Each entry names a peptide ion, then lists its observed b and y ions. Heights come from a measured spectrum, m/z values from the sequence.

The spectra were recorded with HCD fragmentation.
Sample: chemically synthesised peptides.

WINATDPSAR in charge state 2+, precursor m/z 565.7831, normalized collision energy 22
175.119	2	y1
300.171	42	b2
414.214	12	b3
416.201	3	y8^2
430.241	30	y4
472.743	3	y9^2
485.251	9	b4
545.268	11	y5
586.298	3	b5
646.315	21	y6
701.325	7	b6
717.353	16	y7
831.396	100	y8
944.480	6	y9
956.447	1	b9

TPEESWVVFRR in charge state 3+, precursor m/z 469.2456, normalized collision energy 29
175.119	7	y1
199.108	12	b2
289.182	2	y4^2
328.150	1	b3
338.716	3	y5^2
431.756	4	y6^2
475.272	21	y7^2
478.288	3	y3
539.793	47	y8^2
577.357	3	y4
604.315	100	y9^2
652.841	54	y10^2
676.425	1	y5

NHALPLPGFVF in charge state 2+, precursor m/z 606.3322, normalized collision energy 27
166.086	18	y1
252.109	7	b2
265.155	33	y2
323.146	16	b3
372.214	8	b7^2
400.724	31	b8^2
436.230	48	b4
474.259	28	b9^2
523.793	4	b10^2
533.283	7	b5
566.297	44	y5
646.367	94	b6
743.420	1	b7
776.434	3	y7
800.441	80	b8
947.510	100	b9
1046.578	13	b10

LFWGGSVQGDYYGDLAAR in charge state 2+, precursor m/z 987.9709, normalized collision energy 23
175.119	9	y1
246.156	10	y2
261.160	10	b2
317.193	13	y3
430.277	13	y4
447.239	11	b3
504.261	14	b4
545.304	1	y5
561.282	6	b5
602.326	20	y6
648.314	9	b6
736.344	2	y14^2
747.382	17	b7
764.855	7	y15^2
765.389	21	y7
857.895	100	y16^2
875.441	21	b8
928.452	16	y8
931.429	8	y17^2
932.462	9	b9
1043.479	9	y9
1047.489	9	b10
1100.501	55	y10
1210.553	6	b11
1228.559	45	y11
1327.628	15	y12
1373.616	3	b12
1414.660	8	y13
1471.681	10	y14
1528.703	17	y15
1545.664	1	b14